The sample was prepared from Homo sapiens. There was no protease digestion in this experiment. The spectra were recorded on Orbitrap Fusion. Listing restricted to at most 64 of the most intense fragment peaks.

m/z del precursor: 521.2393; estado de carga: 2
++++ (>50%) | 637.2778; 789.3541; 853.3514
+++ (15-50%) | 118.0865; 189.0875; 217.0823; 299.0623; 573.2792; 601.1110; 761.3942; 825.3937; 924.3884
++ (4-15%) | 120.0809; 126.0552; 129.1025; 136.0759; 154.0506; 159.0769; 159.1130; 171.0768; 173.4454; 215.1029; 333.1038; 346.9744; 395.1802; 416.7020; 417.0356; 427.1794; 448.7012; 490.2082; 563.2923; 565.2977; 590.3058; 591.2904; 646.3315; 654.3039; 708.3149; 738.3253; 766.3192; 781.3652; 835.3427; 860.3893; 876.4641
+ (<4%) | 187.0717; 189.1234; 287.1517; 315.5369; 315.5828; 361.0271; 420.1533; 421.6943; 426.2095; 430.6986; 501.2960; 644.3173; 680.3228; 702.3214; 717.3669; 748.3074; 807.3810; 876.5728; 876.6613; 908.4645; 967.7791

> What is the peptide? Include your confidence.
SEFRAM(ox)DAV
Reliability: 0.99
Could also be: n/a

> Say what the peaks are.
y1 118.09
y2 189.12
y7 825.39
b2 217.08
b5 591.29
b6 738.33
b7 853.35
b7++ 427.18
b8 924.39
y7-CH4SO 761.39
y7-H2O 807.38
b5-H2O 573.28
b7-CH4SO 789.35
b7-H2O 835.34
b8-CH4SO 860.39
a2 189.09
a5 563.29
internal-RAM(ox)D 490.21
Imm-F 120.08

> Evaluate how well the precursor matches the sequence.
Calculated m/z: 521.2371; error: +4.2 ppm.

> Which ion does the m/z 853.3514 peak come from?
Assignment for m/z 853.3514: b7, i.e. the first 7 residues (SEFRAMD), charge 1+.